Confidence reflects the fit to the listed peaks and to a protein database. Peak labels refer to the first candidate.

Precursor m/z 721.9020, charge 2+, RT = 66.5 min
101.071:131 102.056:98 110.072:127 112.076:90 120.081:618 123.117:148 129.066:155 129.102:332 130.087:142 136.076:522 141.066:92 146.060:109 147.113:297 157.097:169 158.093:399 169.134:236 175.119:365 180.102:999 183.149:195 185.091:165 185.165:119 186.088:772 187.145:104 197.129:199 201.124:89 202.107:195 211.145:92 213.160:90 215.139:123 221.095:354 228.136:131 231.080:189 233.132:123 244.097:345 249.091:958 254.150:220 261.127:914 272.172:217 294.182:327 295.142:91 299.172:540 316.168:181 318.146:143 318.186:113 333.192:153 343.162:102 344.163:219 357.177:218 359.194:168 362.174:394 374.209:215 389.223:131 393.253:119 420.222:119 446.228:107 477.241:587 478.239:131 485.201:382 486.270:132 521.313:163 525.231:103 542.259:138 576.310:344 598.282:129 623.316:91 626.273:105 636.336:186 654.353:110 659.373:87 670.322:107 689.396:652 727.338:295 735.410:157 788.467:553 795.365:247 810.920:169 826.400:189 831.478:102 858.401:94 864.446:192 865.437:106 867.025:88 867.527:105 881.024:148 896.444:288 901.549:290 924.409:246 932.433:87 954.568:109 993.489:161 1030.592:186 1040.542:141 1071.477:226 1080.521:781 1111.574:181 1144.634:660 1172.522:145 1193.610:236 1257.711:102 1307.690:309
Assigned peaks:
imm. E 102.056
a2+ 158.093
y1+ 175.119
b2+ 186.088
b3+ 299.172
internal INE 357.177
y4+ 420.222
y5+ 477.241
b5-NH3+ 525.231
b5+ 542.259
y6+ 576.310
y7+ 689.396
y8+ 788.467
y9+ 901.549
y10+ 1030.592
y11+ 1144.634
y12+ 1257.711
Proposed sequence: NAINELVLVGGSTR (confident, 99%)
Molecular formula: C61H107N19O21
Calculated mass: 1441.7889 Da
Error: +0.4 ppm
Cleavages seen: 10 of 13
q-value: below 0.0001
Source protein: Chaperone protein DnaK (dnaK, D1J774)
Location: 331-344
Organism: Ectocarpus siliculosus
Precursor neutral mass: 1441.789 Da
Order not shown by the fragments: N1-A2, G11-T13
Probably mixed in: M(ox)TISEEVDQVFK [z=2] - y1+ 147.113, b2+ 249.091, y2+ 294.182, b3+ 362.174, y3+ 393.253, y4+ 521.313, y5+ 636.336, y6+ 735.410, y7+ 864.446, y8+ 993.489, y9+ 1080.521, y10+ 1193.610

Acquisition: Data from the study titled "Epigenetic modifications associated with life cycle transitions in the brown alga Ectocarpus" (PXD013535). Taxon: Ectocarpus siliculosus. Experimental condition: strain: Ec32; material: histones from isolated nuclei; extract: acid-extracted histones, SDS-PAGE gel band, protease digest. Proteolysis was carried out with trypsin. Fragmentation was carried out by HCD, with Q Exactive HF-X as the instrument.